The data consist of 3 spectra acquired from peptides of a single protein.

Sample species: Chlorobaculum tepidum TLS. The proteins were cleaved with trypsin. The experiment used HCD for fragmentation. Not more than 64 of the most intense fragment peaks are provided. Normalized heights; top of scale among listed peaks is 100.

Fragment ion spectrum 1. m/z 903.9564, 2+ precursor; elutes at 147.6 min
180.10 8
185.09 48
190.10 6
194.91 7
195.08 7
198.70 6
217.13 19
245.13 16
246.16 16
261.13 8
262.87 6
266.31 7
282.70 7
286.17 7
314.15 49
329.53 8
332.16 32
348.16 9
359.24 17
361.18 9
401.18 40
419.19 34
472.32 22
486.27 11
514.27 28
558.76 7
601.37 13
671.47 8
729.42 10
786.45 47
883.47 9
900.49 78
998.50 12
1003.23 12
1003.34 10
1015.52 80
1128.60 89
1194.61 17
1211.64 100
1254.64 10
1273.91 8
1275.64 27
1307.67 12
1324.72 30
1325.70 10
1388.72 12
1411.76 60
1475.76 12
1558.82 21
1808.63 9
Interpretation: SPFSLM[Oxidation]LDNGQEILAR, high, 99%
Fragment matches: b(2) 185.09 | internal PF-CO 217.13 | internal PF 245.13 | y(2) 246.16 | internal LM[Oxidation] 261.13 | b(3)-H2O 314.15 | b(3) 332.16 | internal SLM[Oxidation] 348.16 | y(3) 359.24 | b(4)-H2O 401.18 | b(4) 419.19 | y(4) 472.32 | b(5)-H2O 514.27 | y(5) 601.37 | y(6) 729.42 | y(7) 786.45 | y(8)-NH3 883.47 | y(8) 900.49 | y(9)-NH3 998.50 | y(9) 1015.52 | y(10) 1128.60 | y(11)-CH4SO 1211.64 | y(11) 1275.64 | y(12)-CH4SO 1324.72 | y(12) 1388.72 | y(13)-CH4SO 1411.76 | y(13) 1475.76 | y(14)-CH4SO 1558.82

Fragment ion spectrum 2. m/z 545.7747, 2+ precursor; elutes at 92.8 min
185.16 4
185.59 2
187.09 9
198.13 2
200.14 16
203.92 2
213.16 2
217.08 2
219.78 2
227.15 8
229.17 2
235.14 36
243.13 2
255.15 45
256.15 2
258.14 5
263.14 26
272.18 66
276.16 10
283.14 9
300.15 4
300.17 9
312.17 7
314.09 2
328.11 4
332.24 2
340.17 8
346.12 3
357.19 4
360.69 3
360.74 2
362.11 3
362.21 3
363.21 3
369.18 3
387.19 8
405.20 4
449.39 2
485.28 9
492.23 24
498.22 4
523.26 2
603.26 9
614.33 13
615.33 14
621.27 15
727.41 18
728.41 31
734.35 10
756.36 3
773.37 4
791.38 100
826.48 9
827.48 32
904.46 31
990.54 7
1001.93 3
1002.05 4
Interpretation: WLGIESEEK, high, 99%
Fragment matches: internal ES 217.08 | internal IE 243.13 | y(2)-H2O 258.14 | a(2) 272.18 | y(2) 276.16 | internal GIE 300.15 | b(2) 300.17 | internal ESE-H2O 328.11 | internal ESE 346.12 | b(3) 357.19 | y(3)-H2O 387.19 | y(3) 405.20 | y(4) 492.23 | y(5)-H2O 603.26 | y(5) 621.27 | y(6) 734.35 | y(7)-H2O 773.37 | y(7) 791.38 | y(8) 904.46
Probably mixed in: VYVIEVNPR/2 at m/z 544.81, with b(2) 263.14 | b(3) 362.21 | y(4) 485.28 | y(5) 614.33 | y(6) 727.41 | y(7) 826.48

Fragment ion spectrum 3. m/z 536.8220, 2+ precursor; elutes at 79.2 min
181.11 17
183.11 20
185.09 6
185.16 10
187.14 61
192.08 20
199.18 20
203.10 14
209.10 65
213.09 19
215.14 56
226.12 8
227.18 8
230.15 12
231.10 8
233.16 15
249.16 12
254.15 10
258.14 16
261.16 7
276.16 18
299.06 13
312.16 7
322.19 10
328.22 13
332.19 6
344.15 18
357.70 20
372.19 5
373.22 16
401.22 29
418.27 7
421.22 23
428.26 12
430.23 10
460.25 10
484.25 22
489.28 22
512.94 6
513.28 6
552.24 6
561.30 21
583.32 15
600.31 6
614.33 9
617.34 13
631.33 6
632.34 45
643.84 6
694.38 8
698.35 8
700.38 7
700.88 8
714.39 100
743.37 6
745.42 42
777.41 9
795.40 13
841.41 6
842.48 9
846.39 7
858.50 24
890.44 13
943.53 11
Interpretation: TLIIATGANAK, high, 99%
Fragment matches: a(2) 187.14 | b(2) 215.14 | b(3) 328.22 | y(3) 332.19 | y(5) 460.25 | y(6) 561.30 | y(7)-H2O 614.33 | y(7) 632.34 | y(8) 745.42 | y(9) 858.50

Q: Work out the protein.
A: Thioredoxin reductase (trxB, Q8KE48).

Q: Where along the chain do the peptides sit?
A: SPFSLMLDNGQEILAR (92-107), TLIIATGANAK (108-118), WLGIESEEK (119-127).

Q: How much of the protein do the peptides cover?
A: 36 of the 311 residues, or 12%.